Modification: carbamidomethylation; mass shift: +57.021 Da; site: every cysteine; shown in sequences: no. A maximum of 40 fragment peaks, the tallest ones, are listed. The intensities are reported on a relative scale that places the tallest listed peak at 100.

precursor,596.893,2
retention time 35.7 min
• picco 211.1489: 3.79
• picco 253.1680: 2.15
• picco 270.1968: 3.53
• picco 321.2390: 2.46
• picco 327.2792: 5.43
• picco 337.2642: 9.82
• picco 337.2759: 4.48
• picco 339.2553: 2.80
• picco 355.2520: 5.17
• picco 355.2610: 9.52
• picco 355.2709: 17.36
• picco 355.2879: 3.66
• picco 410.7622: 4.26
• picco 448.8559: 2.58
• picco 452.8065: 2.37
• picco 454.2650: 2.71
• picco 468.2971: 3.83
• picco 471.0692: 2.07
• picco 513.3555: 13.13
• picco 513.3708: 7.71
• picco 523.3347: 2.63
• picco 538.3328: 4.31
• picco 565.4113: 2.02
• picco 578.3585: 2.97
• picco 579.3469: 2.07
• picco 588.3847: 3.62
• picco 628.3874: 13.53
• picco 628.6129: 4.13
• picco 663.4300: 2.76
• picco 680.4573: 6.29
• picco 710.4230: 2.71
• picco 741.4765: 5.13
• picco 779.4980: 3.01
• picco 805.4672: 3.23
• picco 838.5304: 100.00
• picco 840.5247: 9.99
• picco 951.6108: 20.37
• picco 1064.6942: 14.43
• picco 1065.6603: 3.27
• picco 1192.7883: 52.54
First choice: KLLPLDLRPK
Confidence in the match: confident
Mods: none; Calculated mass: 1191.7703 Da; Share of listed intensity explained: 72%; Bond coverage: 6 of 9; Observed mass: 1191.771 Da
Identified fragments: 838.53: y7+, 1192.79: precursor+, 951.61: y8+, 355.27: b3+, 1064.69: y9+, 628.39: y5+, 513.36: y4+, 337.26: b3-H2O+, 327.28: a3+, 741.48: y6+, 410.76: y7-H2O++, 588.38: precursor-NH3++, 270.20: int(LR), 565.41: b5+

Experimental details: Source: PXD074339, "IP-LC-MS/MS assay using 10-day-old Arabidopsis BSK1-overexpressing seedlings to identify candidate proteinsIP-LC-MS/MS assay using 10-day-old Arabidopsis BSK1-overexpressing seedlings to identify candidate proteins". Taxon: Arabidopsis thaliana. Experimental condition: material: seedlings; time: 10 days; extract: anti-GFP immunoprecipitation. The peptides result from digestion with trypsin. MS instrument: timsTOF Pro | fragmentation: CID.